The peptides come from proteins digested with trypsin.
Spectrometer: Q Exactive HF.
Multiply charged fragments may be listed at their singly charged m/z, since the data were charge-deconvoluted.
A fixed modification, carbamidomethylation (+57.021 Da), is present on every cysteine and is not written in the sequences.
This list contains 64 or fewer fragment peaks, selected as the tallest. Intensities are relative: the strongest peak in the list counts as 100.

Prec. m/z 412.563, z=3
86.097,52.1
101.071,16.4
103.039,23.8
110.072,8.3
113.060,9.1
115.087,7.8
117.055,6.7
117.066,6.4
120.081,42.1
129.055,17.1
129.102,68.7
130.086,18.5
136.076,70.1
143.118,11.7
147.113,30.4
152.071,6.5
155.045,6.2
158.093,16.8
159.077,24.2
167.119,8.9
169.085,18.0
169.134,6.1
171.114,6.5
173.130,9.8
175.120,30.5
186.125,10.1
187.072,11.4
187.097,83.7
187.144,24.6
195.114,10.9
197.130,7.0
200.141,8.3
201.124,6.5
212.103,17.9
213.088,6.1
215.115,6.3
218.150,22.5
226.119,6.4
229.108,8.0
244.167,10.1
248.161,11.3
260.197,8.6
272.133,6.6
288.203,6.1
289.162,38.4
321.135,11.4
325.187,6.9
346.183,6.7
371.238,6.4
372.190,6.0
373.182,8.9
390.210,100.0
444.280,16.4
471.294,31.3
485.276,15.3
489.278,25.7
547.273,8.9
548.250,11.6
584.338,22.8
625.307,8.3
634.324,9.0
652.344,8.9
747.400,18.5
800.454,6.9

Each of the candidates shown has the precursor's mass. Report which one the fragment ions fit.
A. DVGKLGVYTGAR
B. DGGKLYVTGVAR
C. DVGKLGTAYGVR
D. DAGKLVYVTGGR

Result: D, DAGKLVYVTGGR. The number of matched b and y ions is 1 for A, 2 for B, 1 for C and 10 for D.

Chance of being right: 99%
Ions assigned: 86.097: imm(L/I); 136.076: imm(Y); 158.093: y1-NH3; 159.077: a2; 173.130: VT-CO internal; 175.120: y1; 186.125: GK internal; 187.072: b2; 187.097: y4-NH3 2+; 201.124: VT internal; 215.115: y2-NH3; 272.133: y3-NH3; 289.162: y3; 372.190: b4; 373.182: y4-NH3; 390.210: y4; 485.276: b5; 489.278: y5; 584.338: b6; 634.324: y6-H2O; 652.344: y6; 747.400: b7